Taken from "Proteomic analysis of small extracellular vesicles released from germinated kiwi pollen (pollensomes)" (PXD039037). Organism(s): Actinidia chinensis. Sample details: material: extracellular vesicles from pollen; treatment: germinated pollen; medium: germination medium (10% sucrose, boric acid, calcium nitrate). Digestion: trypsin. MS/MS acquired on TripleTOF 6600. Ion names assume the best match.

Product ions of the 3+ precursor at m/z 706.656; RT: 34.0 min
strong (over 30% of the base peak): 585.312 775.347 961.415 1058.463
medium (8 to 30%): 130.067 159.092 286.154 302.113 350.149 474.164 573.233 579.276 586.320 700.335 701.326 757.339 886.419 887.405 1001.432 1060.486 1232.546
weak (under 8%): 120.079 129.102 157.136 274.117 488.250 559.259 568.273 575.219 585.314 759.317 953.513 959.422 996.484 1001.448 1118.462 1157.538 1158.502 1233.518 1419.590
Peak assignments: 488.250 = y4, 585.312 = y5 +P, 700.335 = y6 +D, 886.419 = y7 +W, 1001.448 = y8 +D, 1058.463 = y9 +G, 1157.538 = y10 +V, 579.276 = y10^2, 887.405 = y15^2, 575.219 = b5, 775.347 = b7 +SL, 961.415 = b8 +W, 1060.486 = b9 +V, 559.259 = b10^2 +G, 1232.546 = b11 +D, 568.273 = y5-NH3, 757.339 = b7-H2O, 274.117 = internal DW-CO, 286.154 = internal WV, 302.113 = internal DW, 474.164 = internal GDWD, 159.092 = Imm-W, 586.320 = y5 M+1
Hits:
1. SKEDDSLWVGDWDPQNAR - secure, 99%
Modifications: none
Matched intensity: 78%
Bond coverage: 10 of 17
Protein's organism: Actinidia chinensis
Precursor neutral mass: 2116.946 Da
Order not shown by the fragments: S1-E3, S6-L7, Q15-R18